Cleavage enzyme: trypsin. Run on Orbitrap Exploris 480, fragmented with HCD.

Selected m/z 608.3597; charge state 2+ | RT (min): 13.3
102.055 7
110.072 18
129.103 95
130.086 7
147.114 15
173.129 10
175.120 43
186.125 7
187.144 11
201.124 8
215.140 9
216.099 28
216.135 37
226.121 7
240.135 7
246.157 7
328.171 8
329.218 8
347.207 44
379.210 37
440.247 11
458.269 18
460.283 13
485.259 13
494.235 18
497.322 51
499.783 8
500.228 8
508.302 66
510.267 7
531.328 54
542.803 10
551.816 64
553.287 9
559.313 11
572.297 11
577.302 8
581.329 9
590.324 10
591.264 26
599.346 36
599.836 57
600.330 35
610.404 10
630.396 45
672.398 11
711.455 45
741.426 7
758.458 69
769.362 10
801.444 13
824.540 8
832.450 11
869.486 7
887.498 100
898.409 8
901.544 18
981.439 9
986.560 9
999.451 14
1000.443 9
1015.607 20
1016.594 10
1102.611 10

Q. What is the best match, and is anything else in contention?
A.
1. ISKEQVATIAR - very high

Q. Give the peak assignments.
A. 102.055 (imm E); 173.129 (a2); 175.120 (y1); 187.144 (internal TI-CO); 201.124 (b2); 215.140 (internal TI); 216.135 (internal SK); 246.157 (y2); 329.218 (b3); 440.247 (b4-H2O); 458.269 (b4); 460.283 (y4); 499.783 (y9-NH3²⁺); 508.302 (y9²⁺); 531.328 (y5); 542.803 (y10-H2O²⁺); 551.816 (y10²⁺); 599.346 (precursor-H2O²⁺); 599.836 (precursor-NH3²⁺); 630.396 (y6); 741.426 (y7-NH3); 758.458 (y7); 869.486 (y8-H2O); 887.498 (y8); 1015.607 (y9); 1102.611 (y10)

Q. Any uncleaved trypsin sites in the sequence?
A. 1, C-terminal to K3.